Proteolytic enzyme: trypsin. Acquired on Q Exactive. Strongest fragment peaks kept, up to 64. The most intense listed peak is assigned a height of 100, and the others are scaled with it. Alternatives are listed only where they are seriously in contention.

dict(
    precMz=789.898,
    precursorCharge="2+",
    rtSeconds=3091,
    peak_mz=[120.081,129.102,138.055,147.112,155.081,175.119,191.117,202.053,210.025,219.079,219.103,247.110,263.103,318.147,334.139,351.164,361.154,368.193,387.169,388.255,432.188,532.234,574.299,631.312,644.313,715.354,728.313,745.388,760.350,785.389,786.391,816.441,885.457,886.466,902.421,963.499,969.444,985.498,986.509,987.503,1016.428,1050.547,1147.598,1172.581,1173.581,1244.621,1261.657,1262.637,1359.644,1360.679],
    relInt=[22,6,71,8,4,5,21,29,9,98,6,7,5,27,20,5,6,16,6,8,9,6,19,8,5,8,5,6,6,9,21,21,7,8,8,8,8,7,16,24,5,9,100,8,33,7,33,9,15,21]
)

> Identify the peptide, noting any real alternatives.
AM[Oxidation]VNPSFAEVEAAVK
Certainty: 99%

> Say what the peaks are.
{"147.112": "y1", "388.255": "y4", "816.441": "y8", "963.499": "y9", "1050.547": "y10", "1147.598": "y11", "574.299": "y11^2+", "1261.657": "y12", "219.079": "b2", "318.147": "b3", "432.188": "b4", "129.102": "y1-H2O", "1244.621": "y12-NH3", "155.081": "b2-CH4SO", "368.193": "b4-CH4SO", "247.110": "internal M[Oxidation]V", "361.154": "internal M[Oxidation]VN", "120.081": "imm F"}

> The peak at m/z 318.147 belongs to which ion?
The peak at m/z 318.147 belongs to b3, i.e. the first 3 residues (AMV), charge 1+.

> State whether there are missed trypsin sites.
No, none.

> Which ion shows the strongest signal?
Assignment for m/z 1147.598: y11, i.e. the last 11 residues (PSFAEVEAAVK), charge 1+.

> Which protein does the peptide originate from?
Glutaredoxin-like protein (RAM_45370, A0A9R0P788), residues 65 to 79.